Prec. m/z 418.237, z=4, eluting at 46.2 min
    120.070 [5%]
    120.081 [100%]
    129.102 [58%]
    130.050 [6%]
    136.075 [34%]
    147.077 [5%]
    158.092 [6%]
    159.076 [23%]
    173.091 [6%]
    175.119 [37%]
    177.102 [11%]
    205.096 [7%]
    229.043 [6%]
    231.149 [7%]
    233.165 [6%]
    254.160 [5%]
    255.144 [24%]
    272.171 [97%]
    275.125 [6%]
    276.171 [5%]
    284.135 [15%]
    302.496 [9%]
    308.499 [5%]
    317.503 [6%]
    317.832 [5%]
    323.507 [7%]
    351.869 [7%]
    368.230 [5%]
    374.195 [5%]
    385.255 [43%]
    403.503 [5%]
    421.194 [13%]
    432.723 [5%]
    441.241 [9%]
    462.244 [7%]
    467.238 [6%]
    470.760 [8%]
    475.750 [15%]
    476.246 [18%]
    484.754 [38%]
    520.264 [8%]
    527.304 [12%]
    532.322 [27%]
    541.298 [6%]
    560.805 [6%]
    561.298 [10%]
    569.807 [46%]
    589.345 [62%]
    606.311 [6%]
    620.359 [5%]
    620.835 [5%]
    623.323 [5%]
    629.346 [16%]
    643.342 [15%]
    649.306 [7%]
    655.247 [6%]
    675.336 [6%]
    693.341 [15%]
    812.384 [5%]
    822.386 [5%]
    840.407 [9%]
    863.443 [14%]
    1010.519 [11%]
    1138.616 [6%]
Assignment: KFSAPRHGSLGFLPR, probability 99%
Mods: none | Theoretical neutral mass: 1668.9212 Da | Measured neutral mass: 1668.919 Da | Residues the ladder does not order: K1-F2, S3-G8
Fragment annotation:
    120.070 [5%] <?>
    120.081 [100%] <Imm-F>
    129.102 [58%] <?>
    130.050 [6%] <?>
    136.075 [34%] <?>
    147.077 [5%] <?>
    158.092 [6%] <y1-NH3>
    159.076 [23%] <internal-SA>
    173.091 [6%] <?>
    175.119 [37%] <y1>
    177.102 [11%] <internal-GF-CO>
    205.096 [7%] <internal-GF>
    229.043 [6%] <?>
    231.149 [7%] <?>
    233.165 [6%] <?>
    254.160 [5%] <y2-H2O>
    255.144 [24%] <y2-NH3>
    272.171 [97%] <y2>
    275.125 [6%] <?>
    276.171 [5%] <b2>
    284.135 [15%] <?>
    302.496 [9%] <?>
    308.499 [5%] <?>
    317.503 [6%] <?>
    317.832 [5%] <?>
    323.507 [7%] <b9+++>
    351.869 [7%] <?>
    368.230 [5%] <y3-NH3>
    374.195 [5%] <?>
    385.255 [43%] <y3>
    403.503 [5%] <?>
    421.194 [13%] <?>
    432.723 [5%] <b8-NH3++>
    441.241 [9%] <b8++>
    462.244 [7%] <?>
    467.238 [6%] <?>
    470.760 [8%] <?>
    475.750 [15%] <b9-H2O++>
    476.246 [18%] <b9-NH3++>
    484.754 [38%] <b9++>
    520.264 [8%] <?>
    527.304 [12%] <?>
    532.322 [27%] <y4>
    541.298 [6%] <b10++>
    560.805 [6%] <b11-H2O++>
    561.298 [10%] <b11-NH3++>
    569.807 [46%] <b11++>
    589.345 [62%] <y5>
    606.311 [6%] <?>
    620.359 [5%] <?>
    620.835 [5%] <?>
    623.323 [5%] <?>
    629.346 [16%] <?>
    643.342 [15%] <b12++>
    649.306 [7%] <?>
    655.247 [6%] <?>
    675.336 [6%] <?>
    693.341 [15%] <?>
    812.384 [5%] <?>
    822.386 [5%] <?>
    840.407 [9%] <?>
    863.443 [14%] <?>
    1010.519 [11%] <?>
    1138.616 [6%] <b11>

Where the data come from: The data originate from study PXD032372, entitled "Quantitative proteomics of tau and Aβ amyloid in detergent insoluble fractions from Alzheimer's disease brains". The origin of the sample is Homo sapiens. Recorded for this sample: material: frontal cortex; clinical group: Alzheimer's disease. Cleaved with Lys-N. The instrument in this experiment was Orbitrap Eclipse; ions were fragmented by HCD.